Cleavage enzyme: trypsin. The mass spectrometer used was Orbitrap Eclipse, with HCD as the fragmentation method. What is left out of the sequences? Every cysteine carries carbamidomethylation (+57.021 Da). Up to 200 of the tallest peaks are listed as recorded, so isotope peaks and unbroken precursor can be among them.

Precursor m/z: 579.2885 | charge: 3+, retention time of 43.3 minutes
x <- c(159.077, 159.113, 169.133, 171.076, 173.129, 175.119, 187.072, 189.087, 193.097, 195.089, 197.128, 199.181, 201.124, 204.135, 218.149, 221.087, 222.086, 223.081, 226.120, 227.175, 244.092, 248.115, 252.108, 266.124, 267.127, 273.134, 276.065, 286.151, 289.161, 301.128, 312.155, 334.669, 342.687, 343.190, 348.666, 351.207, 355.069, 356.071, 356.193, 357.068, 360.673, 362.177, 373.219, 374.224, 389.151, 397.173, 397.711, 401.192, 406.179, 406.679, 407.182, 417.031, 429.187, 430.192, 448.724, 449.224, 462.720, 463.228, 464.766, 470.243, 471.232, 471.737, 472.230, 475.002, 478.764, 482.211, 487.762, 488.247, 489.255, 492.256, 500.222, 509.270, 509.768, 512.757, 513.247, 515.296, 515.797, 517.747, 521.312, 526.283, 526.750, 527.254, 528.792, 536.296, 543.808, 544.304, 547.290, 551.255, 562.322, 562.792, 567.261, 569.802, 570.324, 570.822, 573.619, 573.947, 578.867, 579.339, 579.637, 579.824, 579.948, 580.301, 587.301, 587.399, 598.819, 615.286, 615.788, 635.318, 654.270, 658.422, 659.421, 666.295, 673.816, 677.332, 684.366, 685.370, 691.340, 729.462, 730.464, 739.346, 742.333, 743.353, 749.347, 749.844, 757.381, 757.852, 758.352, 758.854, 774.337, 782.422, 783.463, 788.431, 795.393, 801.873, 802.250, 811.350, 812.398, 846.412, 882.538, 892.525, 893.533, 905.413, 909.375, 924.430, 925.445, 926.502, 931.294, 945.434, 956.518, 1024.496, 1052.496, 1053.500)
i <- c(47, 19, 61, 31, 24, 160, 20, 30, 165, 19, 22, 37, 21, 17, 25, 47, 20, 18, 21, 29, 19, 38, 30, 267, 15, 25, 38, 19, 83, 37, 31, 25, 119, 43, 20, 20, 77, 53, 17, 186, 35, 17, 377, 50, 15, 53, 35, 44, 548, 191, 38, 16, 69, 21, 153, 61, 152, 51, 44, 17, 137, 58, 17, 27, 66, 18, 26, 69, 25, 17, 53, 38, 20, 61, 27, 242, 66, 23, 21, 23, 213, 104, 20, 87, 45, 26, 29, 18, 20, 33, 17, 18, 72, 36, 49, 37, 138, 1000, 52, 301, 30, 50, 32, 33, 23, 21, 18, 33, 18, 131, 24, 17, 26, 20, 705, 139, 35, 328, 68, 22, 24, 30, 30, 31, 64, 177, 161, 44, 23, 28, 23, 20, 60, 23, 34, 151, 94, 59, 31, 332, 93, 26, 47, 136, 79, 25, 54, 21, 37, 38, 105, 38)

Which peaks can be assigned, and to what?
y1 175.119 | b2 286.151 | internal PVD 312.155 | y6++ 342.687 | y6++ 13C 343.190 | b5++ 348.666 | y3-NH3 356.193 | y3 373.219 | y3 13C 374.224 | internal CDL 389.151 | b6-H2O++ 397.173 | y7-H2O++ 397.711 | b6++ 406.179 | b6++ 13C 406.679 | b6++ 13C2 407.182 | b7++ 462.720 | y4 488.247 | y4 13C 489.255 | b8-H2O++ 517.747 | b8++ 526.750 | b8++ 13C 527.254 | b4 536.296 | prec-NH3+++ 573.619 | b11-NH3++ 673.816 | y6 684.366 | y6 13C 685.370 | y7-NH3 795.393 | b6 811.350 | b7 924.430 | a8 1024.496 | b8 1052.496 | b8 13C 1053.500

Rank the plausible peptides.
ERIHCDLQPVDPTR (prob. 0.99)

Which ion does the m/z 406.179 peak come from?
The ion b6++ accounts for m/z 406.179: the first 6 residues (ERIHCD), charge 2+.

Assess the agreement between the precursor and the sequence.
The deviation from the calculated m/z of 579.2897 is -2.0 ppm.

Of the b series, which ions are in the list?
b2, b4, b5, b6, b7 and b8.